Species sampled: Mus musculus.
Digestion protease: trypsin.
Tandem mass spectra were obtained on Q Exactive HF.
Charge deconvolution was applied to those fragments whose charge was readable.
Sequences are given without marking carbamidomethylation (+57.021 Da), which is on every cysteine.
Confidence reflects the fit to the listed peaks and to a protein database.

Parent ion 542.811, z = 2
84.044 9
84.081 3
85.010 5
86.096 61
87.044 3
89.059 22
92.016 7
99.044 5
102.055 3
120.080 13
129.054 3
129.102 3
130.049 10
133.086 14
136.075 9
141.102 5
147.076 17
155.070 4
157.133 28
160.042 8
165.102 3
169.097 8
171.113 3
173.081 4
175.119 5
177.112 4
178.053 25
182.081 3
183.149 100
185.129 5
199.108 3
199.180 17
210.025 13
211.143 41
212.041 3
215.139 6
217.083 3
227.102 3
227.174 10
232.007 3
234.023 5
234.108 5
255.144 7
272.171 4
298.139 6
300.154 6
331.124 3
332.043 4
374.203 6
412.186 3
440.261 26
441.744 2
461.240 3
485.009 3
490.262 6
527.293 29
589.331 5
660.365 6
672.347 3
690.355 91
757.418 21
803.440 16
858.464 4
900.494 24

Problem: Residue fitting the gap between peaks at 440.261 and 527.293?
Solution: The match is serine (S): gap 87.032, residue mass 87.032.

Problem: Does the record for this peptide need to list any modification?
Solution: None.

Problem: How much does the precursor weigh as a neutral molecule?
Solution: 1083.607 Da, from (m/z − 1.00728) × 2.

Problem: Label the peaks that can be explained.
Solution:
y1	175.119
y2	272.171
y4	440.261
y5	527.293
y6	690.355
y7	803.440
y8	900.494
b2	185.129
y2-NH3	255.144
y6-H2O	672.347
y8-H2O(2+)	441.744
a2	157.133
int(PIY)	374.203
int(PIYS)	461.240
imm L/I	86.096
imm Y	136.075

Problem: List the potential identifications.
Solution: AIPIYSPAPR (confident)

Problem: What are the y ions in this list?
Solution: y1, y2, y4, y5, y6, y7 and y8.

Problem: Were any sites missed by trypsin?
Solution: No.

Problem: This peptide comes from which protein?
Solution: Acrosomal protein KIAA1210 (Kiaa1210, E9Q0C6), residues 986 to 995.